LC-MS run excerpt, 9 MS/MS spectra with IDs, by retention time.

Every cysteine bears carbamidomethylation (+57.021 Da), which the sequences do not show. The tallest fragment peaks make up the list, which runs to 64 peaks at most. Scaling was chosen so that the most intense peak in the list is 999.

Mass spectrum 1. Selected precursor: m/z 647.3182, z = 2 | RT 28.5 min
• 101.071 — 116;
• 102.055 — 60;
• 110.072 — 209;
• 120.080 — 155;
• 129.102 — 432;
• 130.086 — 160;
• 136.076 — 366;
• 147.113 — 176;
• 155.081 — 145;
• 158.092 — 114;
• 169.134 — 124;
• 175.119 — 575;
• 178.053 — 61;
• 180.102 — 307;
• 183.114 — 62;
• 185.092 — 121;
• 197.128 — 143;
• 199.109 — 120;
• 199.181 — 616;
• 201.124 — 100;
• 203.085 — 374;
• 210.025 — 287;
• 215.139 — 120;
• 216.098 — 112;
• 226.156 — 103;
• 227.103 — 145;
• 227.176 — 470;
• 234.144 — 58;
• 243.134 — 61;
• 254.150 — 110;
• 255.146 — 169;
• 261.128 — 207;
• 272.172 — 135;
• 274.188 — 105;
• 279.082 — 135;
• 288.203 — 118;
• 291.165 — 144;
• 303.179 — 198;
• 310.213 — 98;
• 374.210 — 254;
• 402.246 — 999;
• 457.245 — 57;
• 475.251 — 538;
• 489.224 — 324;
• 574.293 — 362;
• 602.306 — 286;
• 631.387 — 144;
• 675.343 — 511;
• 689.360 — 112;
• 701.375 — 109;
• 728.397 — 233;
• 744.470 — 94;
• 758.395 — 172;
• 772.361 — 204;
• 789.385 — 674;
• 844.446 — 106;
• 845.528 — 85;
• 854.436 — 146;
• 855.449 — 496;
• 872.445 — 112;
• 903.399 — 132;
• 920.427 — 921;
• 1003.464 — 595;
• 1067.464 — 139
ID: ILM[Oxidation]MNTGDVGAR
Match probability: 99%
Modified residues: oxidation on M3 | Chemical formula: C52H92N16O18S2 | Error: +0.1 ppm | Intensity explained: 48%
Fragment matches: 158.092 y1-NH3+, 175.119 y1+, 199.181 a2+, 216.098 internal NT, 227.176 b2+, 261.128 internal LM[Oxidation], 279.082 internal M[Oxidation]M, 303.179 y3+, 310.213 b3-CH4SO+, 374.210 b3+, 402.246 y4+, 574.293 y6+, 675.343 y7+, 772.361 y8-NH3+, 789.385 y8+, 903.399 y9-NH3+, 920.427 y9+, 1003.464 y10-CH4SO+, 1067.464 y10+
Another precursor seems to contribute: KPVSTTNLQDPGVLGCPR, charge 3, m/z 647.01; its peaks: 226.156 b2+, 272.172 y2+, 489.224 y4+, 602.306 y5+, 701.375 y6+, 728.397 b7+, 758.395 y7+, 855.449 y8+

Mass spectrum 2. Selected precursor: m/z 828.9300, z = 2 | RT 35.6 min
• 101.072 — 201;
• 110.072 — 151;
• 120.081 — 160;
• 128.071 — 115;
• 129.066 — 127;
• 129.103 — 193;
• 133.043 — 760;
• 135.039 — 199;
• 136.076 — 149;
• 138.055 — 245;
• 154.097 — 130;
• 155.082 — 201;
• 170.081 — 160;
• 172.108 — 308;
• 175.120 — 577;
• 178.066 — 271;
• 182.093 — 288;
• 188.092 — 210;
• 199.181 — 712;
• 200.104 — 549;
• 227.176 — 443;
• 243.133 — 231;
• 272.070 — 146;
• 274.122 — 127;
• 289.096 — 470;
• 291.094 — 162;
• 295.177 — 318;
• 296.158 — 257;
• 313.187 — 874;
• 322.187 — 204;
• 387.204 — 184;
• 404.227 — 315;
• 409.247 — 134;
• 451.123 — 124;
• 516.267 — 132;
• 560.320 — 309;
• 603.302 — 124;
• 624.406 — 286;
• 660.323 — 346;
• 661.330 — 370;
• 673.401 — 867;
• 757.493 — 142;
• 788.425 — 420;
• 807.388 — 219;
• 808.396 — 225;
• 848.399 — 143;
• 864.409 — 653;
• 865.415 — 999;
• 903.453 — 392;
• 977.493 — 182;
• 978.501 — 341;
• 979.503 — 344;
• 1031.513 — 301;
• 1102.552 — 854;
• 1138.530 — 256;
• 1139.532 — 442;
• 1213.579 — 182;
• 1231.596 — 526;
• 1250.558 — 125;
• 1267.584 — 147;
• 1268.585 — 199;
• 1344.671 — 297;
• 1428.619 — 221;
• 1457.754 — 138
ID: QALLEAQDDLGVTQR
Match probability: 99%
Modified residues: none | Chemical formula: C69H117N21O26 | Error: -1.5 ppm | Intensity explained: 49%
Fragment matches: 101.072 a1+, 172.108 a2+, 175.120 y1+, 182.093 b2-H2O+, 199.181 internal LL-CO, 200.104 b2+, 227.176 internal LL, 243.133 internal LE, 295.177 b3-H2O+, 296.158 b3-NH3+, 313.187 b3+, 387.204 y3-NH3+, 404.227 y3+, 409.247 b4-NH3+, 516.267 y9++, 560.320 y5+, 673.401 y6+, 788.425 y7+, 903.453 y8+, 1031.513 y9+, 1102.552 y10+, 1213.579 y11-H2O+, 1231.596 y11+, 1344.671 y12+, 1457.754 y13+

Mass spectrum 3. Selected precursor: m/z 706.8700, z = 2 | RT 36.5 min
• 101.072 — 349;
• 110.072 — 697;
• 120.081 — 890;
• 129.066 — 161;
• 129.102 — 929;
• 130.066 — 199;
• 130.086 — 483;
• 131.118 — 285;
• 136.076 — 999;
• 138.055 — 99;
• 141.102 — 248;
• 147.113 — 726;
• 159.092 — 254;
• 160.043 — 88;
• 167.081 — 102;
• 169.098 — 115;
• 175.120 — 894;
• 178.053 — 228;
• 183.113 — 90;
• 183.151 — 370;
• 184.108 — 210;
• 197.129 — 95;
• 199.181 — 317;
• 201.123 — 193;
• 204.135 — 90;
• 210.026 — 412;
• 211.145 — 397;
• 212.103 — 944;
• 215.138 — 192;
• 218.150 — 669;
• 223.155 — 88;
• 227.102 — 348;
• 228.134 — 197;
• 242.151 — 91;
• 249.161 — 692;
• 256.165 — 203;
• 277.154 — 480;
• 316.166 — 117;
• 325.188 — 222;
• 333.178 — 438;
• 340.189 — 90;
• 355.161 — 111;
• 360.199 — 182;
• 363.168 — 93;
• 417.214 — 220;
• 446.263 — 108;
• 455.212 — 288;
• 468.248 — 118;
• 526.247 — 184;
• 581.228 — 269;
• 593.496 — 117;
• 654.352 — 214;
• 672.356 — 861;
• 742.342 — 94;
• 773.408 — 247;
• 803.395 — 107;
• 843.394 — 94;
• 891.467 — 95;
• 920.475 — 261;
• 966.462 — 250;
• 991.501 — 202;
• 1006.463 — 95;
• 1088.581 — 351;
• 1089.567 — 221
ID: LPNPAFTPEIN[Deamidated]AK
Match probability: 90%
Modified residues: deamidation on N11 | Chemical formula: C65H101N15O20 | Error: -6.6 ppm | Intensity explained: 41%
Fragment matches: 120.081 imm F, 129.102 y1-H2O+, 130.086 y1-NH3+, 147.113 y1+, 183.151 a2+, 201.123 y2-NH3+, 211.145 b2+, 218.150 y2+, 316.166 internal PAF, 325.188 b3+, 333.178 y3+, 340.189 internal PEI, 417.214 internal PAFT, 446.263 y4+, 455.212 internal PEIN[Deamidated], 654.352 y6-H2O+, 672.356 y6+, 773.408 y7+, 920.475 y8+, 991.501 y9+

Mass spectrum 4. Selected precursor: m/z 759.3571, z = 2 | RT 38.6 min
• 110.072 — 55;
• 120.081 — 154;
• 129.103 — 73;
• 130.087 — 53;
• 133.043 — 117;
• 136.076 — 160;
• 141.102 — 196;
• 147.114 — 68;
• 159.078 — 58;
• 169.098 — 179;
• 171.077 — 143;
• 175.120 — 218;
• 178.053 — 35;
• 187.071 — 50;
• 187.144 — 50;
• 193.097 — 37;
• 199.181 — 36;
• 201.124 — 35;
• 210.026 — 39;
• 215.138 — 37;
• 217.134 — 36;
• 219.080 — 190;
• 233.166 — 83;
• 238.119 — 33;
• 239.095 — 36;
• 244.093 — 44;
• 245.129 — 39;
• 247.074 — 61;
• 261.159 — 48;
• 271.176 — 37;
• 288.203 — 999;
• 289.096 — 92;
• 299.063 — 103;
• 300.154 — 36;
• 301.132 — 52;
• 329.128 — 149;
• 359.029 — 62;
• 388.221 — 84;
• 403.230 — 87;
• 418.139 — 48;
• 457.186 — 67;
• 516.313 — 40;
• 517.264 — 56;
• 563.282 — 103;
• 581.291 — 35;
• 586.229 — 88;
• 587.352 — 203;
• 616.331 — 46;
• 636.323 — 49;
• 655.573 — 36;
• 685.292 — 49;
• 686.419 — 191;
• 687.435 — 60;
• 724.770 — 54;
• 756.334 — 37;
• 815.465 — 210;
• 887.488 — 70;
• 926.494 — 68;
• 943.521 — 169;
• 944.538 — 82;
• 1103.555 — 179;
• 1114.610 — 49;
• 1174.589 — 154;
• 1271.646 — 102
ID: DMPACQEVALDIR
Match probability: 99%
Modified residues: only the fixed ones | Chemical formula: C62H104N18O22S2 | Error: -1.2 ppm | Intensity explained: 62%
Fragment matches: 133.043 imm C(cam), 141.102 internal PA-CO, 169.098 internal PA, 175.120 y1+, 219.080 a2+, 247.074 b2+, 271.176 y2-NH3+, 288.203 y2+, 289.096 internal CQ, 300.154 internal EVA, 329.128 internal PAC, 403.230 y3+, 418.139 internal CQE, 457.186 internal PACQ, 516.313 y4+, 586.229 internal PACQE, 587.352 y5+, 636.323 y11++, 686.419 y6+, 815.465 y7+, 926.494 y8-NH3+, 943.521 y8+, 1103.555 y9+, 1174.589 y10+, 1271.646 y11+

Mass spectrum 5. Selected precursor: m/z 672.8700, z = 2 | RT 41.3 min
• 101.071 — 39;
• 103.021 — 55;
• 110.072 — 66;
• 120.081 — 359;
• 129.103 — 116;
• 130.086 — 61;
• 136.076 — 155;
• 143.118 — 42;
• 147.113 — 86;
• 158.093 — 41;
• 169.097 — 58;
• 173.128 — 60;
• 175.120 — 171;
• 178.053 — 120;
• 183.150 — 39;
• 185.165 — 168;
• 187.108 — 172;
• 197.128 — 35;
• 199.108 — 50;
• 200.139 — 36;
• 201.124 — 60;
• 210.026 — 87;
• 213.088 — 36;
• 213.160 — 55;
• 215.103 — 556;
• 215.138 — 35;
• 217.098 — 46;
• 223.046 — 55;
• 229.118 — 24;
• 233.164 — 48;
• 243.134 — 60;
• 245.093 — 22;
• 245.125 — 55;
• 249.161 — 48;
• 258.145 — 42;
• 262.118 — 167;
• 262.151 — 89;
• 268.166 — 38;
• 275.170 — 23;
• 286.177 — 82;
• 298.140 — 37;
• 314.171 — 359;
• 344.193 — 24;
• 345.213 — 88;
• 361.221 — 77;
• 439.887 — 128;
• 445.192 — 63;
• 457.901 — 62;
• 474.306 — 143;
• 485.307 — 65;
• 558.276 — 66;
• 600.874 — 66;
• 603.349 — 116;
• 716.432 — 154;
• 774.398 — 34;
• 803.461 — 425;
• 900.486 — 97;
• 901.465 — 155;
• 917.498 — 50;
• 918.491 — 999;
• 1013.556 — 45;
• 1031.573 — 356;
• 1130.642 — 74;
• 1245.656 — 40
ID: VDVIN[Deamidated]SIEIVSR
Match probability: 99%
Modified residues: deamidation on N5 | Chemical formula: C58H101N15O21 | Error: -3.1 ppm | Intensity explained: 65%
Fragment matches: 158.093 y1-NH3+, 173.128 internal SI-CO, 175.120 y1+, 185.165 internal VI-CO, 187.108 a2+, 201.124 internal SI, 213.160 internal VI, 215.103 b2+, 215.138 internal IE-CO, 229.118 internal IN[Deamidated], 243.134 internal IE, 245.125 y2-NH3+, 262.151 y2+, 286.177 a3+, 314.171 b3+, 344.193 y3-NH3+, 361.221 y3+, 445.192 internal N[Deamidated]SIE, 474.306 y4+, 603.349 y5+, 716.432 y6+, 803.461 y7+, 900.486 y8-H2O+, 901.465 y8-NH3+, 918.491 y8+, 1013.556 y9-H2O+, 1031.573 y9+, 1130.642 y10+, 1245.656 y11+

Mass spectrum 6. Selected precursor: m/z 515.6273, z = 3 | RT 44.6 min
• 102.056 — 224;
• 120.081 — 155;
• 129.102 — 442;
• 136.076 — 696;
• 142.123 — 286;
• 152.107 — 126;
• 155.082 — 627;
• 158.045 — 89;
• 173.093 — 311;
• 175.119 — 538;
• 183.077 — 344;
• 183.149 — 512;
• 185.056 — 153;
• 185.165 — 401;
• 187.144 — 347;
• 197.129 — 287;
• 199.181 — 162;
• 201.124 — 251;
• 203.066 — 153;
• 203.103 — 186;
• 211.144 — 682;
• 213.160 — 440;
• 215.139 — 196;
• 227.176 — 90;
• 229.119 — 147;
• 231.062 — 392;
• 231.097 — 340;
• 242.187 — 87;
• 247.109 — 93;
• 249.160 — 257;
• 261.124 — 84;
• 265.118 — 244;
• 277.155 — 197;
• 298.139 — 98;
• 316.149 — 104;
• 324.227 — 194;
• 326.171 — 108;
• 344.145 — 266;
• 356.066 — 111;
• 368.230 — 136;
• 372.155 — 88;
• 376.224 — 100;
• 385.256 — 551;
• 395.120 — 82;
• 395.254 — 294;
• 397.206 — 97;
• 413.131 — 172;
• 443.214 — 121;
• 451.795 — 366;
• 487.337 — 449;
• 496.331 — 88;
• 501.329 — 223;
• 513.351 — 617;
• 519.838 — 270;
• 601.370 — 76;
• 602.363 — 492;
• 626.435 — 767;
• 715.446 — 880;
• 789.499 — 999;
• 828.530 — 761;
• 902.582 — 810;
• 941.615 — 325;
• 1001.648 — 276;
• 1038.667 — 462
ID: EAN[Deamidated]DIVLYLKPLR
Match probability: 99%
Modified residues: deamidation on N3 | Chemical formula: C71H117N17O21 | Error: -0.6 ppm | Intensity explained: 39%
Fragment matches: 102.056 a1+, 136.076 imm Y, 173.093 a2+, 175.119 y1+, 183.077 b2-H2O+, 344.145 internal N[Deamidated]DI, 368.230 y3-NH3+, 376.224 internal VLY, 385.256 y3+, 395.254 y6++, 413.131 b4-H2O+, 443.214 internal N[Deamidated]DIV, 451.795 y7++, 501.329 y8++, 513.351 y4+, 626.435 y5+, 789.499 y6+, 902.582 y7+, 1001.648 y8+

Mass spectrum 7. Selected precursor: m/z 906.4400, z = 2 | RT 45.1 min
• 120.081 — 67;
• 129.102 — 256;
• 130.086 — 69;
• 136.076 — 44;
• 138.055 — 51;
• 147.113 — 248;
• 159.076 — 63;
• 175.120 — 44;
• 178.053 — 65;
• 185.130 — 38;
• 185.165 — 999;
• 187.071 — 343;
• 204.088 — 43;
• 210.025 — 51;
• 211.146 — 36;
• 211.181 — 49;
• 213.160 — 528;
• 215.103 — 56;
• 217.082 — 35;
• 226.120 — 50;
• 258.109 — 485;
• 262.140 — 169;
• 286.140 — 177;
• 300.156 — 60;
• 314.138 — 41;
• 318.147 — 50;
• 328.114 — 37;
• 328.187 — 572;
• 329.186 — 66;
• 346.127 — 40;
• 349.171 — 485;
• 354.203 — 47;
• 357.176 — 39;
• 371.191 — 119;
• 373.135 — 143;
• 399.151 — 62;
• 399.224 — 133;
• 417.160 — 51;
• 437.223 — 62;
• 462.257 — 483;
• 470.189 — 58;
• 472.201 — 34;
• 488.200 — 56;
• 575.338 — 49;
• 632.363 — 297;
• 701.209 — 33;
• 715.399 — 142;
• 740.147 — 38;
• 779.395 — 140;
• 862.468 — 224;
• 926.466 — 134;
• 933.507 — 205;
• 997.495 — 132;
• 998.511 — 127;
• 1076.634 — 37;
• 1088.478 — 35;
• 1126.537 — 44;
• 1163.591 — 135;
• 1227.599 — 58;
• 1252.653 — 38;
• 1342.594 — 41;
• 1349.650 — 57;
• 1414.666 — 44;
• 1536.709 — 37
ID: LVDAADTEAFM[Oxidation]GIISDK
Match probability: 99%
Modified residues: oxidation on M11 | Chemical formula: C78H126N18O29S | Error: -0.2 ppm | Intensity explained: 83%
Fragment matches: 120.081 imm F, 129.102 y1-H2O+, 130.086 y1-NH3+, 147.113 y1+, 159.076 internal DA-CO, 185.165 a2+, 187.071 internal DA, 213.160 b2+, 215.103 internal VD, 217.082 internal DT, 258.109 internal DAA, 262.140 y2+, 286.140 internal VDA, 318.147 internal M[Oxidation]GI, 328.114 internal DTE-H2O, 328.187 b3+, 346.127 internal DTE, 349.171 y3+, 357.176 internal VDAA, 373.135 internal DAAD, 399.224 b4+, 417.160 internal ADTE, 462.257 y4+, 575.338 y5+, 632.363 y6+, 715.399 y7-CH4SO+, 779.395 y7+, 862.468 y8-CH4SO+, 926.466 y8+, 933.507 y9-CH4SO+, 997.495 y9+, 1126.537 y10+, 1163.591 y11-CH4SO+, 1227.599 y11+, 1349.650 y13-CH4SO+

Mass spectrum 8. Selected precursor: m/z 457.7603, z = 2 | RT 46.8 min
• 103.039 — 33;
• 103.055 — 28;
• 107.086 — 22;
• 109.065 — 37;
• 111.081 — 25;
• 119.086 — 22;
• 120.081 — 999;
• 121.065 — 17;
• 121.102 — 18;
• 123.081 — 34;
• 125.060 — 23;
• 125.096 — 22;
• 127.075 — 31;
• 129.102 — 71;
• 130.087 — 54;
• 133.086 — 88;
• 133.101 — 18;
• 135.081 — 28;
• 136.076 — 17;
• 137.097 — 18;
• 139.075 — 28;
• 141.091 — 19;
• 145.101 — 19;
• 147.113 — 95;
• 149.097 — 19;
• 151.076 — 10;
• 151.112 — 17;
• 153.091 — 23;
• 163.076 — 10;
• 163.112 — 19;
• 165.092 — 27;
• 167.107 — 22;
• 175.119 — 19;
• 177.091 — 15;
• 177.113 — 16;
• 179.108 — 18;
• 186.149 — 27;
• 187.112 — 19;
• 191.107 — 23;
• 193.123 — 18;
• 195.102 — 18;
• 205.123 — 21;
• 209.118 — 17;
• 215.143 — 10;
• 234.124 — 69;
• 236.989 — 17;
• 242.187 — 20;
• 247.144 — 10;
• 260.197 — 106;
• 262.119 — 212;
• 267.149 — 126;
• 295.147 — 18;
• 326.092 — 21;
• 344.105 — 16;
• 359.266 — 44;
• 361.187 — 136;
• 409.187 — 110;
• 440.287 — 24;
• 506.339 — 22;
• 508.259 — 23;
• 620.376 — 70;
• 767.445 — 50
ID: FFNFVLK
Match probability: 99%
Modified residues: none | Chemical formula: C48H67N9O9 | Error: -0.1 ppm | Intensity explained: 69%
Fragment matches: 120.081 imm F, 129.102 y1-H2O+, 130.087 y1-NH3+, 147.113 y1+, 234.124 internal FN-CO, 242.187 y2-H2O+, 247.144 internal FV, 260.197 y2+, 262.119 internal FN, 267.149 a2+, 295.147 b2+, 359.266 y3+, 361.187 internal NFV, 409.187 b3+, 506.339 y4+, 508.259 internal FNFV, 620.376 y5+, 767.445 y6+

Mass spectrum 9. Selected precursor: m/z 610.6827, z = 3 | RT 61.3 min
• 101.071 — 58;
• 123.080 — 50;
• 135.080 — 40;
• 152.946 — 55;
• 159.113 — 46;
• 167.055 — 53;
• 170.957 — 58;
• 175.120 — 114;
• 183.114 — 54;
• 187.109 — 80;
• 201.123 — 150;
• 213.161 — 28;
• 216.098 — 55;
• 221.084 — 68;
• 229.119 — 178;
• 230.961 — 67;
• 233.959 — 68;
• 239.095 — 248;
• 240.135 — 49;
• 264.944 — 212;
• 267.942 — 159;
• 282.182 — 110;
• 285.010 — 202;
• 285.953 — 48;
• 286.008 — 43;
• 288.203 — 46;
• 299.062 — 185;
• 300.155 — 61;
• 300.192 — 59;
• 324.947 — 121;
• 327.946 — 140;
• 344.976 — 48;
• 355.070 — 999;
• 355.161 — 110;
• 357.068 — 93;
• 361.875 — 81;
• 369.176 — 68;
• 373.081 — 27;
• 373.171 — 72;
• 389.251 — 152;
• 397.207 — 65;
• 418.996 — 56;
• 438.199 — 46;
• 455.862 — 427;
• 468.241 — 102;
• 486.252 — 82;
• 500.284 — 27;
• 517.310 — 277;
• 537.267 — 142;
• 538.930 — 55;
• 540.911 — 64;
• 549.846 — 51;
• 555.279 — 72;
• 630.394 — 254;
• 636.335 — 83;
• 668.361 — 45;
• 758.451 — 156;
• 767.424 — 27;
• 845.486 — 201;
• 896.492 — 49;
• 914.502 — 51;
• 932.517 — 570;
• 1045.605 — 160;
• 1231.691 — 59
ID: IDASVLSVISSQIQTIR
Match probability: 99%
Modified residues: none | Chemical formula: C79H140N22O27 | Error: +0.2 ppm | Intensity explained: 40%
Fragment matches: 101.071 imm Q, 175.120 y1+, 201.123 a2+, 229.119 b2+, 282.182 internal SVL-H2O, 288.203 y2+, 300.155 b3+, 300.192 internal SVL, 369.176 b4-H2O+, 373.171 internal DASV, 389.251 y3+, 468.241 b5-H2O+, 486.252 b5+, 500.284 y4-NH3+, 517.310 y4+, 630.394 y5+, 668.361 b7-H2O+, 758.451 y6+, 767.424 b8-H2O+, 845.486 y7+, 914.502 y8-H2O+, 932.517 y8+, 1045.605 y9+, 1231.691 y11+

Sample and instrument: Species: Homo sapiens. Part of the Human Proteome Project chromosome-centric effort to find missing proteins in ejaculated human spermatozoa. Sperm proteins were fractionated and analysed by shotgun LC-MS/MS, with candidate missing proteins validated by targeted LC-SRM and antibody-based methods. The sample: material: ejaculated spermatozoa. Digestion was done with trypsin. The experiment used HCD for fragmentation.